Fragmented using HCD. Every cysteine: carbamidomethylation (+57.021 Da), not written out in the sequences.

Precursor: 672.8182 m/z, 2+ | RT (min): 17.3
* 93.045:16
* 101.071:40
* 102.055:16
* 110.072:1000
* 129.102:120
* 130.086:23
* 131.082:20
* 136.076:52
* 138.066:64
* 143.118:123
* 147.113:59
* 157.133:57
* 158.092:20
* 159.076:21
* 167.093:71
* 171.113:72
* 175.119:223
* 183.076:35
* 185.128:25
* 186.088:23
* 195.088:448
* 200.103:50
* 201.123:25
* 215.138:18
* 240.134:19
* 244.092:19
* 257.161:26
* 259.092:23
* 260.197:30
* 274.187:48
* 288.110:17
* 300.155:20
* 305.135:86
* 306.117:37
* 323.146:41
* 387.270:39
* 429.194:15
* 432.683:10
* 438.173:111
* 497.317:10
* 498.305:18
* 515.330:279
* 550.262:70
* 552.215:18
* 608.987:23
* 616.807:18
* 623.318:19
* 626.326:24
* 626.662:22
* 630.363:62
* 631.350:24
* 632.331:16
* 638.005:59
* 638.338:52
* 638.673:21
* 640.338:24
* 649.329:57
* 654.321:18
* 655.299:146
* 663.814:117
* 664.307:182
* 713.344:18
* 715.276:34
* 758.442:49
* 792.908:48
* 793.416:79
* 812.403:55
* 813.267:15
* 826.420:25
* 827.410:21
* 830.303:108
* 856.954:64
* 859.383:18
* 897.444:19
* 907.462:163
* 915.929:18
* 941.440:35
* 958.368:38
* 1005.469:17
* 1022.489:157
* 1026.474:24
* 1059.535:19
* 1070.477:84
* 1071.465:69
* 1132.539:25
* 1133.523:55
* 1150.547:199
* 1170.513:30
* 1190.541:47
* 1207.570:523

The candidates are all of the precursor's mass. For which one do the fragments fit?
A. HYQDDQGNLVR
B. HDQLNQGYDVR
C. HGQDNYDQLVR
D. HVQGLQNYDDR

HGQDNYDQLVR, option C.

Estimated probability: 99%
Explained peaks: 175.119 -> y1, 274.187 -> y2, 387.270 -> y3, 515.330 -> y4, 793.416 -> y6, 907.462 -> y7, 1022.489 -> y8, 1150.547 -> y9, 1207.570 -> y10, 195.088 -> b2, 323.146 -> b3, 438.173 -> b4, 552.215 -> b5, 715.276 -> b6, 830.303 -> b7, 958.368 -> b8, 1170.513 -> b10, 158.092 -> y1-NH3, 257.161 -> y2-NH3, 497.317 -> y4-H2O, 498.305 -> y4-NH3, 1005.469 -> y8-NH3, 1132.539 -> y9-H2O, 1133.523 -> y9-NH3, 1190.541 -> y10-NH3, 305.135 -> b3-H2O, 306.117 -> b3-NH3, 167.093 -> a2, 663.814 -> prec-H2O++, 664.307 -> prec-NH3++, 186.088 -> internal GQ, 244.092 -> internal QD, 101.071 -> immonium Q, 110.072 -> immonium H, 136.076 -> immonium Y